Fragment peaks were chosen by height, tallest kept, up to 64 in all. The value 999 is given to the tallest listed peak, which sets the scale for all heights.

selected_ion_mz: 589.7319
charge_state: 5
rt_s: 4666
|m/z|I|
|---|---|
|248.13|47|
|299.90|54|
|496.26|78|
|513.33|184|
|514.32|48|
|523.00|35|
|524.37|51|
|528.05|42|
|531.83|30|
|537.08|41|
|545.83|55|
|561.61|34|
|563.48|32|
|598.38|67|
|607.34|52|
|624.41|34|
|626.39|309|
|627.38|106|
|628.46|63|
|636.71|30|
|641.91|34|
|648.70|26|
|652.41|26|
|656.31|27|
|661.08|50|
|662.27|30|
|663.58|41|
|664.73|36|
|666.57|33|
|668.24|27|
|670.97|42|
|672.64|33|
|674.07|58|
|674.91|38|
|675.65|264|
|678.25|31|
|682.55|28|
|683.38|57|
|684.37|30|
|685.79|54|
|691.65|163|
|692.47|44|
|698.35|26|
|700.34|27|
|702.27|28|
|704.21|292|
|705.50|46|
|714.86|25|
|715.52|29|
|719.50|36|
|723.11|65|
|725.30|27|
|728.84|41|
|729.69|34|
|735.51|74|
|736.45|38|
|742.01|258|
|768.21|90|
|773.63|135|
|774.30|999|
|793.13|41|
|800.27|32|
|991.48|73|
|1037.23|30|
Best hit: DRALGLPIERPKSFSTEALKKMVETK (0.90)
Chemical formula: C130H222N36O39S | Neutral mass: 2943.623 Da
Peak assignments:
m/z 626.39: b6
m/z 704.21: y18+++
m/z 513.33: b5
m/z 627.38: b6 iso1
m/z 768.21: y20-NH3+++ or y20-H2O+++
m/z 496.26: b5-NH3
m/z 735.51: y6
m/z 607.34: y5
m/z 514.32: b5 iso1
m/z 248.13: y2
m/z 736.45: y6 iso1

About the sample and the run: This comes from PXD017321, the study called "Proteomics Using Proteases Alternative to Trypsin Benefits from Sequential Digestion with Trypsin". Sample organism: Schizosaccharomyces pombe OY26. Instrument: LTQ Orbitrap Elite; fragmentation: CID. MS2 resolution: low (0.5 m/z tolerance).